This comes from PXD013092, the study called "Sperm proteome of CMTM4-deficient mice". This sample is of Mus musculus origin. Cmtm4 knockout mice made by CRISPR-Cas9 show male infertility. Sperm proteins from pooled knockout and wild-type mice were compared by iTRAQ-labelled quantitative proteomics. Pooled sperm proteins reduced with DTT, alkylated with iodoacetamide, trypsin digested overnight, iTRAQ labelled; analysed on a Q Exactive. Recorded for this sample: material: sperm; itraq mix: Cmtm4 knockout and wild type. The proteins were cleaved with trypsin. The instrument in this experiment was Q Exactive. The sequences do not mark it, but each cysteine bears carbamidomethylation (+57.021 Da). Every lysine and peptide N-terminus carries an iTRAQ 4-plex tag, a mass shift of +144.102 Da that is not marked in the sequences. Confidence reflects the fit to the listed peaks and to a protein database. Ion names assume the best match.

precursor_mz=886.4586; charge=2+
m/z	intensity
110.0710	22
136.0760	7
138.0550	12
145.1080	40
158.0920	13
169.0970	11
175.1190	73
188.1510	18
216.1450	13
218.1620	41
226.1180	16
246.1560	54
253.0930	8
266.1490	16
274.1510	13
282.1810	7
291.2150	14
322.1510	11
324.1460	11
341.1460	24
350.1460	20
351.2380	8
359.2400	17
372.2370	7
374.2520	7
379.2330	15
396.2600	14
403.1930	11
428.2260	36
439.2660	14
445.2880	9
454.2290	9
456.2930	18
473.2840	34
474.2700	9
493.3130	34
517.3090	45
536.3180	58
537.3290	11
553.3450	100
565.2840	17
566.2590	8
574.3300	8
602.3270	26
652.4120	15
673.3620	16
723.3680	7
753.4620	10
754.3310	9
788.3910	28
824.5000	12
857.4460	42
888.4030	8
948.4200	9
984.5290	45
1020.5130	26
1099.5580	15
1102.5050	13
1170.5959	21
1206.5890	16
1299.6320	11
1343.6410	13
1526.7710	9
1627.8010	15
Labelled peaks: [(175.1190, "y1 +R"), (456.2930, "y4 +PAI"), (553.3450, "y5 +P"), (652.4120, "y6 +V"), (753.4620, "y7 +T"), (824.5000, "y8 +A"), (984.5290, "y9 +C"), (1099.5580, "y10 +D"), (1170.5959, "y11 +A"), (1299.6320, "y12 +E"), (1526.7710, "y14 +LN"), (246.1560, "b1 +T"), (359.2400, "b2 +L"), (473.2840, "b3 +N"), (602.3270, "b4 +E"), (673.3620, "b5 +A"), (788.3910, "b6 +D"), (948.4200, "b7 +C"), (158.0920, "y1-NH3"), (439.2660, "y4-NH3"), (536.3180, "y5-NH3"), (1102.5050, "b9-H2O"), (218.1620, "a1"), (445.2880, "a3"), (574.3300, "a4"), (169.0970, "PA internal"), (266.1490, "PPA internal"), (282.1810, "PAI internal"), (379.2330, "PPAI internal"), (145.1080, "intact tag")]
Top candidate: TLNEADCATVPPAIR - 99%
Modifications: only the fixed ones | Molecular formula: C72[13C]3H126N21[15N]O25S | Theoretical neutral mass: 1770.9056 Da | Mass error: -1.7 ppm | Matched intensity: 58% | Cleavages seen: 12 of 14 | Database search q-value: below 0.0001 | Protein: Succinate dehydrogenase [ubiquinone] flavoprotein subunit, mitochondrial (Sdha, Q8K2B3) | Residues: 648-662 | Measured neutral mass: 1770.903 Da